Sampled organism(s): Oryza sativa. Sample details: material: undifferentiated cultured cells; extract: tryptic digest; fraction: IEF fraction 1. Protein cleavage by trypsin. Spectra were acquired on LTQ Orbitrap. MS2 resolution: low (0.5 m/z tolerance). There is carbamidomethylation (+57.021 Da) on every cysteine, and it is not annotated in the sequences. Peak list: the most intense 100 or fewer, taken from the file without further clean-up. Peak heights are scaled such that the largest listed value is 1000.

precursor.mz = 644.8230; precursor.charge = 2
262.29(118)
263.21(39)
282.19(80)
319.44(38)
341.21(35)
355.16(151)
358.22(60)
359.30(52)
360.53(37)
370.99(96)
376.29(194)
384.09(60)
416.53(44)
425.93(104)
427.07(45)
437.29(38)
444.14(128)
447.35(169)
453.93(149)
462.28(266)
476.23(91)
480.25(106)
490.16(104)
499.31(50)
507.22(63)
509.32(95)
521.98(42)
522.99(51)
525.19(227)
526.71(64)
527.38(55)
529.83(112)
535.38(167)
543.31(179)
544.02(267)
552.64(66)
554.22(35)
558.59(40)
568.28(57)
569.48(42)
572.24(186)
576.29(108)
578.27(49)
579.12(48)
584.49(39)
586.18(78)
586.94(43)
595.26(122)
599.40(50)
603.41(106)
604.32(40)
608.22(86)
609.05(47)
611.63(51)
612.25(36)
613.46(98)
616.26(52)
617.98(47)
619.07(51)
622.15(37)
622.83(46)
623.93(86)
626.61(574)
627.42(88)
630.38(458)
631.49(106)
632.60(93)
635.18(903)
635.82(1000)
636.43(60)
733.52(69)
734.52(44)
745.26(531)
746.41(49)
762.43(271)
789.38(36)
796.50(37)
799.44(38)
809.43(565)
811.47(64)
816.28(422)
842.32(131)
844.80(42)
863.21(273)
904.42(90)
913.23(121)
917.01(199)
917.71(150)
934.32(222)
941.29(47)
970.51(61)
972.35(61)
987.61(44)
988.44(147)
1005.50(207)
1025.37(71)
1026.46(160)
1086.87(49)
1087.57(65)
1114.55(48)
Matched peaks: 262.29 = y(2) +SR | 376.29 = y(4) +GG | 447.35 = y(5) +A | 576.29 = y(6) +E | 762.43 = y(8) +DA | 863.21 = y(9) +T | 934.32 = y(10) +A | 1005.50 = y(11) +A | 355.16 = b(4) | 527.38 = b(6) +AT | 842.32 = b(9) +DAE | 970.51 = b(11) +AG | 1114.55 = b(13) +GS | 358.22 = y(4)-H2O | 988.44 = y(11)-NH3 | 1087.57 = y(12)-NH3 | 509.32 = b(6)-H2O | 499.31 = a(6) | 635.82 = prec-H2O 2+
Suggested sequence: AIVAATDAEAGGSR (near certain)
Calculated monoisotopic mass: 1287.6419 Da
Error: -8.1 ppm
Intensity explained: 27%
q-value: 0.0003
From protein: Plant intracellular Ras-group-related LRR protein 3 (IRL3, Q7XK44)
Taxon: Oryza sativa
Measured neutral mass: 1287.631 Da
Order taken from the database: A1-V3, D7-A8